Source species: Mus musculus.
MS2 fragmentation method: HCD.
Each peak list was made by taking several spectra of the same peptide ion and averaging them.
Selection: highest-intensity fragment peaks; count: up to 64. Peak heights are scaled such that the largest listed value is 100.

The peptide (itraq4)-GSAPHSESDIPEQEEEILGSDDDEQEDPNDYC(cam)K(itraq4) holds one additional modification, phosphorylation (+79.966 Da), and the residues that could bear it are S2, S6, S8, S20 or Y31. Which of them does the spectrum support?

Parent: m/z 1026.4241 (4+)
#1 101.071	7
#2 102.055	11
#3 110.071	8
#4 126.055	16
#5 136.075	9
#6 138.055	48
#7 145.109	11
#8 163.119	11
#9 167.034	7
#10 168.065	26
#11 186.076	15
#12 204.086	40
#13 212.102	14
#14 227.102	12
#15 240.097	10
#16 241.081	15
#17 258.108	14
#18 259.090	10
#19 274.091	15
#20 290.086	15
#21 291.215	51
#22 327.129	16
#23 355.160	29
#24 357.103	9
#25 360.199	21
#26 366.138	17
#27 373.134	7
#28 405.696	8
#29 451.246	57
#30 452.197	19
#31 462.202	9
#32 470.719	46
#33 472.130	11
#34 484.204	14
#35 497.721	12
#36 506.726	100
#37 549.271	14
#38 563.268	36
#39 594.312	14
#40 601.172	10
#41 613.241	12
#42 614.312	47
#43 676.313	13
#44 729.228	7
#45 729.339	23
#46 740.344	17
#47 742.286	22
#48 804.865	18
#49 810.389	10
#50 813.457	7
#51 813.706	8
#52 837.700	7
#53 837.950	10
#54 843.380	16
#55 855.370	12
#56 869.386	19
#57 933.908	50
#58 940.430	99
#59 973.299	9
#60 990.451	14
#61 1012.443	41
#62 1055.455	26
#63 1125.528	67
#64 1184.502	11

The assignment to S20 agrees with y6^2 at 470.719, y3 at 614.312 and y6 at 940.430, while the assignment to Y31 does not. Ion(s) b9^2 at 506.726, b16^2 at 933.908 and b10 at 1125.528: match for S20, no match for S8. Compatible with b9^2 at 506.726, b16^2 at 933.908 and b10 at 1125.528: S20. Not compatible: S6. The modification is assigned to S20: (itraq4)-GSAPHSESDIPEQEEEILGS(ph)DDDEQEDPNDYC(cam)K(itraq4).

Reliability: secure, 99%
Peak labels:
imm(Q): 101.071
imm(E): 102.055
imm(H): 110.071
imm(Y): 136.075
intact tag: 145.109
int(PN): 212.102
int(PE): 227.102
int(EQ-18): 240.097
int(EE-18): 241.081
int(EQ): 258.108
int(EE): 259.090
y1: 291.215
int(DPN): 327.129
int(PEQ): 355.160
b3: 360.199
int(DEQ): 373.134
b7^2: 405.696
y2: 451.246
y6-17^2: 462.202
y6^2: 470.719
int(PEQE): 484.204
b9-18^2: 497.721
b9^2: 506.726
b10^2: 563.268
b5: 594.312
int(PEQEE): 613.241
y3: 614.312
b12^2: 676.313
y4: 729.339
b13^2: 740.344
int(PEQEEE): 742.286
b14^2: 804.865
b7: 810.389
y5: 843.380
b15^2: 869.386
b16^2: 933.908
y6: 940.430
b17^2: 990.451
b9: 1012.443
y7: 1055.455
b10: 1125.528
y8: 1184.502